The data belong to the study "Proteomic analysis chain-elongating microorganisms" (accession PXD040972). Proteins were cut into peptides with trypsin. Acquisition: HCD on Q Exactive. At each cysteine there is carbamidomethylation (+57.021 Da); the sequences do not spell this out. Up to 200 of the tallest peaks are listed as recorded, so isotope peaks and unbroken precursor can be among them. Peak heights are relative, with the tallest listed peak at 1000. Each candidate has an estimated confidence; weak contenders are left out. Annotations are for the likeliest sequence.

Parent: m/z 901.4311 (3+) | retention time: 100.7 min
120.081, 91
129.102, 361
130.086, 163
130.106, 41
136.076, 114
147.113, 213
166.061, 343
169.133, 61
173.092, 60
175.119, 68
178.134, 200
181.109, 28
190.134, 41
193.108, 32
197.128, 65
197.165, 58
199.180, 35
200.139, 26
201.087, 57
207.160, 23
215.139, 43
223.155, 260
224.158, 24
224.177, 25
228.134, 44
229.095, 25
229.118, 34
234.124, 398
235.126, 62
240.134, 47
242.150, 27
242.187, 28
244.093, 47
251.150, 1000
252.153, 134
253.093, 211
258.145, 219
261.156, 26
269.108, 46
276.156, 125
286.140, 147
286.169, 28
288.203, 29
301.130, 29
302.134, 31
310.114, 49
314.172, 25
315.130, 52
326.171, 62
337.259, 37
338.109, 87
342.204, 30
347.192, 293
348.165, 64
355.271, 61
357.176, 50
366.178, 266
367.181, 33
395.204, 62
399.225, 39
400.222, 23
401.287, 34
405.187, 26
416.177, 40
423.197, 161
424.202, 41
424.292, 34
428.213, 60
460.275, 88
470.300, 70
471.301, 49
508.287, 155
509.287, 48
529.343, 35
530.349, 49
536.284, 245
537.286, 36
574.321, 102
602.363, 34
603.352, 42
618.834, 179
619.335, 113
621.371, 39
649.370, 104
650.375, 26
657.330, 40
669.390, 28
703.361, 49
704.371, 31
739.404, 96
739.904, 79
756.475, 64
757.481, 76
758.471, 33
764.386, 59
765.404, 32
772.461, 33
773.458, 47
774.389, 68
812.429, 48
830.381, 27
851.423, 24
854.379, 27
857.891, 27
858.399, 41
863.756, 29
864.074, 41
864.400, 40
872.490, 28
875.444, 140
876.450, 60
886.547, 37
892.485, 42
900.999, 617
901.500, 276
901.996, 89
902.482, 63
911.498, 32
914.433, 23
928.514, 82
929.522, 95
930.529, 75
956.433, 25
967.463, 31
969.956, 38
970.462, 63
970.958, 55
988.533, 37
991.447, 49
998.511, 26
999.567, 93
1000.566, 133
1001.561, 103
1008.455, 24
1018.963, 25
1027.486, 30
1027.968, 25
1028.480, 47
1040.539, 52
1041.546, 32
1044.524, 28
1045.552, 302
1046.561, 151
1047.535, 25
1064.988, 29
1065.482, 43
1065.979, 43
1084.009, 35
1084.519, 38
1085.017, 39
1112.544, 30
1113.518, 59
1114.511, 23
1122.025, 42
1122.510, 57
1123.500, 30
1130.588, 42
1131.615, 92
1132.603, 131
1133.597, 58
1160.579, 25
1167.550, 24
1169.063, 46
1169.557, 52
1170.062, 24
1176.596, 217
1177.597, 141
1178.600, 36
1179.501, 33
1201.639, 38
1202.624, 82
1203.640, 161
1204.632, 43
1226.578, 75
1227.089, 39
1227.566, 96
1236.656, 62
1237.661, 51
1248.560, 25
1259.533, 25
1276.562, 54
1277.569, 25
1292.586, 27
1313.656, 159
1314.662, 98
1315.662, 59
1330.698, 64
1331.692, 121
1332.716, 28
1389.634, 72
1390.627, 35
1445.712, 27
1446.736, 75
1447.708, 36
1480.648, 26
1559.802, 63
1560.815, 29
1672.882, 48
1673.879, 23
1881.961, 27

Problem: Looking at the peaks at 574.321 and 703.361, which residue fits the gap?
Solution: The interval measures 129.040 and matches glutamate (E), residue mass 129.043.

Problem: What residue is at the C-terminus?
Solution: Residue: lysine (K).

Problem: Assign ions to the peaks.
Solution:
m/z 251.150: b(2)
m/z 129.102: y(1)-H2O
m/z 1045.552: y(10)
m/z 347.192: y(3)
m/z 366.178: b(3)
m/z 223.155: a(2)
m/z 536.284: b(5)
m/z 258.145: y(2)-H2O
m/z 1176.596: y(11)
m/z 147.113: y(1)
m/z 253.093: internal-HD
m/z 130.086: y(1)-NH3
m/z 423.197: b(4)
m/z 1313.656: y(12)
m/z 508.287: a(5)
m/z 1046.561: y(10) iso1
m/z 286.140: internal-DGL
m/z 1177.597: y(11) iso1
m/z 875.444: y(8)
m/z 252.153: b(2) iso1
m/z 276.156: y(2)
m/z 136.076: immonium Y
m/z 649.370: b(6)
m/z 574.321: y(5)
m/z 1314.662: y(12) iso1
m/z 120.081: immonium F
m/z 460.275: y(4)
m/z 1226.578: b(11)
m/z 1389.634: b(12)
m/z 197.128: internal-IT-H2O
m/z 348.165: b(3)-H2O
m/z 970.462: y(17)²⁺ iso1
m/z 395.204: a(4)
m/z 428.213: internal-AENI
m/z 876.450: y(8) iso1
m/z 173.092: internal-TA
m/z 764.386: b(7)
m/z 1315.662: y(12) iso2
m/z 201.087: internal-AE
m/z 970.958: y(17)²⁺ iso2
m/z 1169.557: y(21)²⁺ iso1
m/z 315.130: internal-AEN
m/z 357.176: internal-ENI
m/z 310.114: internal-HDG
m/z 703.361: y(6)
m/z 509.287: a(5) iso1
m/z 244.093: internal-EN
m/z 1169.063: y(21)²⁺
m/z 269.108: internal-HM
m/z 228.134: internal-NI
m/z 1065.482: b(19)²⁺ iso1
m/z 1065.979: b(19)²⁺ iso2
m/z 215.139: internal-IT
m/z 1122.025: b(20)²⁺
m/z 858.399: b(15)²⁺ iso1
m/z 424.202: b(4) iso1
m/z 130.106: y(1)-H2O iso1
m/z 416.177: internal-TAEN
m/z 657.330: y(12)²⁺
m/z 621.371: a(6)
m/z 399.225: internal-DGLI
m/z 1085.017: y(19)²⁺ iso2
m/z 1084.519: y(19)²⁺ iso1
m/z 969.956: y(17)²⁺
m/z 988.533: y(9)
m/z 1178.600: y(11) iso2
m/z 537.286: b(5) iso1
m/z 1084.009: y(19)²⁺
m/z 1390.627: b(12) iso1
m/z 229.118: internal-ID
m/z 367.181: b(3) iso1
m/z 704.371: y(6) iso1
m/z 302.134: internal-TAE
m/z 342.204: internal-LID
m/z 1112.544: b(10)
m/z 1064.988: b(19)²⁺
m/z 301.130: internal-YH
m/z 857.891: b(15)²⁺
m/z 405.187: b(4)-H2O
m/z 650.375: b(6) iso1
m/z 200.139: internal-NI-CO
m/z 956.433: b(17)-NH3²⁺
m/z 314.172: internal-IAE
m/z 1018.963: y(18)-NH3²⁺
m/z 229.095: internal-NN
m/z 851.423: b(8)
m/z 224.158: a(2) iso1
m/z 1170.062: y(21)²⁺ iso2
m/z 914.433: b(16)²⁺

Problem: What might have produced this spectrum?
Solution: LHDGLIDSFNNYHMGITAENIAEK [99%]